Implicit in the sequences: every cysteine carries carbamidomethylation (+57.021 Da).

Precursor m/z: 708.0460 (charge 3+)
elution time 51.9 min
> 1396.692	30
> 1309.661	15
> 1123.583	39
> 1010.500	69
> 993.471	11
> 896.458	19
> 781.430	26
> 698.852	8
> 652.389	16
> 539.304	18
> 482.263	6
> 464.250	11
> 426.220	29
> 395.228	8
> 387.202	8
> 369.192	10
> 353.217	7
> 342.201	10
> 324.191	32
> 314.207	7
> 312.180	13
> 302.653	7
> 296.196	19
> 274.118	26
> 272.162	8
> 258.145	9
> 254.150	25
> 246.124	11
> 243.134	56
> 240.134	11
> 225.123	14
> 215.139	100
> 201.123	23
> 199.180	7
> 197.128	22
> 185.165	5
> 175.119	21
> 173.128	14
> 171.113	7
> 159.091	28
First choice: ELVASLISWINDELINHR
Reliability: confident, 99%
PTMs: none | Elemental formula: C95H152N26O29 | Calculated monoisotopic mass: 2121.1219 Da | Matched intensity: 90% | Bond coverage: 13 of 17 | Taxon: Echinococcus multilocularis | Precursor neutral mass: 2121.116 Da | Order not shown by the fragments: E1-L2, A4-I7
Annotated peaks:
- 175.12: y1
- 312.18: y2
- 426.22: y3
- 539.30: y4
- 652.39: y5
- 781.43: y6
- 896.46: y7
- 1010.50: y8
- 1123.58: y9
- 1309.66: y10
- 1396.69: y11
- 698.85: y11²⁺
- 243.13: b2
- 342.20: b3
- 993.47: y8-NH3
- 225.12: b2-H2O
- 324.19: b3-H2O
- 395.23: b4-H2O
- 482.26: b5-H2O
- 215.14: a2
- 314.21: a3
- 171.11: internal VA
- 173.13: internal SL-CO
- 201.12: internal SL
- 240.13: internal VAS-H2O
- 246.12: internal SW-CO
- 254.15: internal ASL-H2O
- 258.15: internal VAS
- 272.16: internal ASL
- 274.12: internal SW
- 369.19: internal ISW-H2O
- 387.20: internal ISW
- 159.09: imm(W)

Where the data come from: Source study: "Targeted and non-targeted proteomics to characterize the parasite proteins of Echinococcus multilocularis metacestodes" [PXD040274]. This one is from Echinococcus multilocularis. Peptides were produced with trypsin as the protease. Frag. method: HCD.